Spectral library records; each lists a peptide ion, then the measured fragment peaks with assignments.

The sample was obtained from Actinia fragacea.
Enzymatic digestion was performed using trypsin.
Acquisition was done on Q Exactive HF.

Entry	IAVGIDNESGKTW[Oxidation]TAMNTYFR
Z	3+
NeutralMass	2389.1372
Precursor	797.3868
M/Z	INTENSITY	ion
185.1280	1.00	b2
1053.9771	0.55	y18++
157.1331	0.52	a2
129.1021	0.49
1306.5872	0.49	y10
902.4138	0.44	y7
1003.4642	0.43	y8
968.9263	0.41	y16++
1205.5336	0.37	y9
831.3786	0.32	y6
700.3365	0.28	y5
1103.5116	0.27	y19++
175.1186	0.26	y1
1187.5226	0.23	y9-H2O
143.1176	0.23	int. AV-CO
676.8640	0.22
972.5335	0.22
1045.4697	0.22	y18-NH3++
911.4110	0.21	y15++
594.2654	0.18	y9-H2O++
789.8709	0.18	y13++
341.2174	0.17	b4
628.3394	0.17
1139.0320	0.17	y20++
586.2951	0.16	y4
1578.7354	0.15	y13
120.0807	0.15	immonium F
691.2894	0.14
171.1125	0.13	int. AV
1044.9700	0.13	y18-H2O++
228.1338	0.13	int. AVG
244.0925	0.12	int. NE
313.2223	0.12	a4
485.2489	0.12	y3
1491.7015	0.11	y12
136.0753	0.11	immonium Y
1288.5675	0.11	y10-H2O
405.2119	0.10
284.1955	0.10	b3
960.4123	0.10	y16-NH3++
959.9232	0.09	y16-H2O++
994.0067	0.09
1025.4730	0.09	y17++
1095.0098	0.09
286.1384	0.08	int. GID
845.3856	0.08	y14-H2O++
239.1744	0.08
186.1230	0.08	int. GK
1064.5427	0.08
147.1123	0.08
820.3344	0.08
276.1698	0.07
967.3964	0.07
791.3988	0.07
359.1183	0.07	int. DNE
854.8925	0.07
385.2066	0.07	int. VGID
971.5206	0.07
1135.5875	0.07
426.3053	0.07
270.1801	0.07	int. VGI
216.0973	0.06	int. NT
1038.4351	0.06
322.1862	0.06	y2
Probability correct: 99%

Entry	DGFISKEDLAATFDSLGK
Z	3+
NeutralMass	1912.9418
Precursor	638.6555
M/Z	INTENSITY	ion
120.0805	1.00	immonium F
136.0753	0.45
183.1486	0.31
529.7791	0.29
129.1019	0.27	y1-H2O
104.0528	0.21
369.2124	0.19
539.3171	0.18
177.1016	0.18
706.4332	0.18
204.1335	0.17	y2
211.1435	0.16
233.1642	0.16
828.4141	0.16
951.5319	0.16
838.4351	0.16	y8
147.1124	0.15	y1
892.4026	0.14	b8
666.3413	0.14	y6
200.1389	0.13
708.3169	0.12
596.3196	0.12
634.8085	0.11
351.2006	0.11
767.3921	0.11	y7
298.1755	0.11
320.1216	0.11	b3
227.1019	0.11
205.0965	0.10
130.0857	0.10	y1-NH3
832.4551	0.10
610.3882	0.10
102.0549	0.10	immonium E
191.1171	0.10
519.2753	0.10	y5
1050.5033	0.09
694.2576	0.09
709.4031	0.09
228.1333	0.08
525.2999	0.08
201.1223	0.08
1058.5502	0.07
723.3427	0.07
482.2951	0.07
1057.3992	0.07
507.2887	0.07
341.2173	0.07
426.2328	0.07
329.1802	0.07
254.1486	0.06
110.0711	0.06
511.3208	0.06
552.6102	0.06
454.2982	0.06
276.1335	0.06
242.1124	0.06
1005.4866	0.06	b9
199.1071	0.06
226.1174	0.05
412.1535	0.05
261.1576	0.05
961.4943	0.05
777.3711	0.05	b7
404.2502	0.05	y4
Probability correct: 99%